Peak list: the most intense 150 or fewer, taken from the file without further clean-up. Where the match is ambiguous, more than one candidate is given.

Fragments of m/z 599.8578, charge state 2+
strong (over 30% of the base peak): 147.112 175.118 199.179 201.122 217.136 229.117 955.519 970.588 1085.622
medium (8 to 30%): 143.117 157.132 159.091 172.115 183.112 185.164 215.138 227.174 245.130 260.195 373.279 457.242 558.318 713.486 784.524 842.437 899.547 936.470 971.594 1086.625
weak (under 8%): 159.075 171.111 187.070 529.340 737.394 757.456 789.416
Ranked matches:
  IDADANLILIK, 99%
Formula: C54H95N13O17
Calculated monoisotopic mass: 1197.6969 Da
Matched intensity: 51%
Cleavages seen: 8 of 10
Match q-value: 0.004
Observed mass: 1197.701 Da
Order not shown by the fragments: N6-I8
Fragment ions:
147.112: y1
260.195: y2
373.279: y3
713.486: y6
784.524: y7
899.547: y8
970.588: y9
1085.622: y10
229.117: b2
201.122: a2
159.075: DA-CO internal
187.070: DA internal
199.179: LI-CO internal
227.174: LI internal
971.594: y9 isotope
1086.625: y10 isotope

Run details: Experimental condition: organism: Homo sapiens; material: dental calculus (archaeological); extract: SP3 protein extraction, trypsin digest. The digesting enzyme was trypsin. Spectra were acquired on Q Exactive.